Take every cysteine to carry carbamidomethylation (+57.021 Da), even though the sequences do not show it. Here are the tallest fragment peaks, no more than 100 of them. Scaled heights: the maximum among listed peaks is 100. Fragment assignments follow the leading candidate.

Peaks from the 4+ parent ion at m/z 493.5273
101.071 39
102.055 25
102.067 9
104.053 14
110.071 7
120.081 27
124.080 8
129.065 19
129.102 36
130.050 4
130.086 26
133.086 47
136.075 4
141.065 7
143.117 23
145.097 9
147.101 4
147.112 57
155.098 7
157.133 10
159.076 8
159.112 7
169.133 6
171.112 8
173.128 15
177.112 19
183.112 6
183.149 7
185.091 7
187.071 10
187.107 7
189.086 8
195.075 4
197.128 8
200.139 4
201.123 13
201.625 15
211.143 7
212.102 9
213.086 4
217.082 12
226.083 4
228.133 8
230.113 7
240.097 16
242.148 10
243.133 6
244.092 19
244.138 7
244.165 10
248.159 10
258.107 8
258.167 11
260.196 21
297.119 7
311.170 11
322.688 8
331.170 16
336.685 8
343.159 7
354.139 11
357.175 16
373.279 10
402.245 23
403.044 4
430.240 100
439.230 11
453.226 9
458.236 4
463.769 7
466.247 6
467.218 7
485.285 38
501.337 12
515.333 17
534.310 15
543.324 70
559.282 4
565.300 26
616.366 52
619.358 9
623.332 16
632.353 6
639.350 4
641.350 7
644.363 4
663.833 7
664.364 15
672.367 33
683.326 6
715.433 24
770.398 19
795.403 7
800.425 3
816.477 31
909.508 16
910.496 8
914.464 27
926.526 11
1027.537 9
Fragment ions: y1 at 147.11; y2 at 260.20; y3 at 373.28; y4 at 501.34; y5 at 616.37; y6 at 715.43; y7 at 816.48; b2 at 244.14; b3 at 331.17; b4 at 430.24; b5 at 543.32; b6 at 672.37; b6(2+) at 336.69; b7 at 800.43; b9 at 914.46; b10 at 1027.54; y1-18 at 129.10; y1-17 at 130.09; y8-18 at 926.53; y8-18(2+) at 463.77; y12-18(2+) at 641.35; a4 at 402.25; internal-GGI at 228.13; internal-VDQ at 343.16; internal-DQL at 357.18; imm(Q) at 101.07; imm(E) at 102.06
Putative IDs:
* SRSVIEQGGIQTVDQLIK - 0.99
Modifications: none | Chemical formula: C84H147N25O29 | Calculated monoisotopic mass: 1970.0797 Da | Taxon: Homo sapiens | Measured neutral mass: 1970.080 Da | Residues whose order the peaks leave open: S1-R2

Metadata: Sampled organism(s): Homo sapiens. Recorded for this sample: material: colorectal tissue, microdissected cells (FFPE); clinical group: normal mucosa. Proteins were digested with trypsin. These are HCD spectra.